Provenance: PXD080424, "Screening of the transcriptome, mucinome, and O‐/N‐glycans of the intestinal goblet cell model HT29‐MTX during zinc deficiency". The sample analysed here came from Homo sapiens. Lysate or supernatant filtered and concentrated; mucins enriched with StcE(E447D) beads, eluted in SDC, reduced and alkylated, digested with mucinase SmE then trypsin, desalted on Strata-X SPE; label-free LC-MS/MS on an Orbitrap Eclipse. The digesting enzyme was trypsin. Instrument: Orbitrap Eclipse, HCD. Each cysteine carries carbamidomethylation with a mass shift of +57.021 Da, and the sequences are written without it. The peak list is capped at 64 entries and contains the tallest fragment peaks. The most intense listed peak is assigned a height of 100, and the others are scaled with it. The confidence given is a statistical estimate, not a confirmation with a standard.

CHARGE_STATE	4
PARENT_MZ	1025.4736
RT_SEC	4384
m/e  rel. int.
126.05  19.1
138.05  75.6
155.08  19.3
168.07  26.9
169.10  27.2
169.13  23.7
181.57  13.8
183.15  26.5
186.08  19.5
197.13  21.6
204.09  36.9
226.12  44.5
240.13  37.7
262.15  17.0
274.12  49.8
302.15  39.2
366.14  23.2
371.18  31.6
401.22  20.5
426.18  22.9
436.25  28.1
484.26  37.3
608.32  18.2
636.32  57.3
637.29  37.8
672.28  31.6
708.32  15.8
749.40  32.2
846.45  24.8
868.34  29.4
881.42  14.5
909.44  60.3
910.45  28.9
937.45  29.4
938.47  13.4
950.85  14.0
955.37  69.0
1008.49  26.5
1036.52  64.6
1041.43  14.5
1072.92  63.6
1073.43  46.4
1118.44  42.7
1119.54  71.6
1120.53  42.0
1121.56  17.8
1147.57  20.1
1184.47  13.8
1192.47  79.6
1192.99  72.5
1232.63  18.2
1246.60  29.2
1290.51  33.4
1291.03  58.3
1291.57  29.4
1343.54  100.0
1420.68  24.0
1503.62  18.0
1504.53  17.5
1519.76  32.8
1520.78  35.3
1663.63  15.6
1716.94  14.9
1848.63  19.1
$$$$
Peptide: LCPLPPACPLPGFVPVPAAPQAGQCCPQYSCACNTSR
ID confidence: 0.90
Modifications: only the fixed ones
Formula: C175H272N50O52S6
Theoretical neutral mass: 4097.8501 Da
Mass error: +3.7 ppm
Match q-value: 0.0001
Protein's organism: Homo sapiens
Annotated peaks:
y11	1343.54
y21 2+	1192.47
y8	955.37
y18 2+	1072.92
b8	909.44
PLPPAC internal	636.32
b2	274.12
y9	1118.44
PGF internal	302.15
PAA internal	240.13
b4	484.26
b14 M+1	1520.78
b14	1519.76
b7	749.40
b3	371.18
y11 2+	672.28
y7	868.34
PVPAA internal	436.25
b13	1420.68
PPAC internal	426.18
PGFV internal	401.22
y2	262.15
y6	708.32
y13	1663.63